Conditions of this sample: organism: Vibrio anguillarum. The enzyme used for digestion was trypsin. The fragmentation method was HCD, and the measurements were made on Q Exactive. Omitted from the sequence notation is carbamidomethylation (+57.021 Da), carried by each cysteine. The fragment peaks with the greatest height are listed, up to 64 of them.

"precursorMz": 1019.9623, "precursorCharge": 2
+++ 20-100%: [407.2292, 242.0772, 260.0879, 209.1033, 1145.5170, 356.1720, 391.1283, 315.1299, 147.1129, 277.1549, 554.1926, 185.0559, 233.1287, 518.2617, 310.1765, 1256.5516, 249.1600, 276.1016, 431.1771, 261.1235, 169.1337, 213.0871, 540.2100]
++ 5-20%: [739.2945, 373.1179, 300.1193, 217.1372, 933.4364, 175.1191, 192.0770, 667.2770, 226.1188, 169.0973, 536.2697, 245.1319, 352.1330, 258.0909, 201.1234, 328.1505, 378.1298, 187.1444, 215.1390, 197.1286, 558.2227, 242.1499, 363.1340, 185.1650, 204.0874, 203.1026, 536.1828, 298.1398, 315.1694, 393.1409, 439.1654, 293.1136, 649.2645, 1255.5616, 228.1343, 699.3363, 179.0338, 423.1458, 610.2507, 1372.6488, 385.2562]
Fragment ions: [(147.1129, "y1"), (310.1765, "y2"), (407.2292, "y3"), (536.2697, "y4"), (699.3363, "y5"), (933.4364, "y7"), (1145.5170, "y9"), (1372.6488, "y11"), (260.0879, "b3"), (391.1283, "b4"), (554.1926, "b5"), (667.2770, "b6"), (518.2617, "y4-H2O"), (1255.5616, "y10-H2O"), (1256.5516, "y10-NH3"), (185.0559, "b2-H2O"), (242.0772, "b3-H2O"), (373.1179, "b4-H2O"), (536.1828, "b5-H2O"), (649.2645, "b6-H2O"), (363.1340, "a4"), (213.0871, "internal PD"), (226.1188, "internal QP"), (228.1343, "internal VQ"), (233.1287, "internal PY-CO"), (249.1600, "internal YL-CO"), (258.0909, "internal SGM-H2O"), (261.1235, "internal PY"), (276.1016, "internal SGM"), (277.1549, "internal YL"), (293.1136, "internal YQ(deam)"), (300.1193, "internal PDS"), (352.1330, "internal GMY"), (439.1654, "internal SGMY"), (610.2507, "internal PDSFY"), (739.2945, "internal PDSFYQ(deam)")]
Hits:
1. DSGMYLVQPDSFYQ(deam)PYK, almost certain
Chemical formula: C94H131N19O30S; Calculated monoisotopic mass: 2037.9030 Da; Explained intensity: 64%; Bonds covered: 11 of 16; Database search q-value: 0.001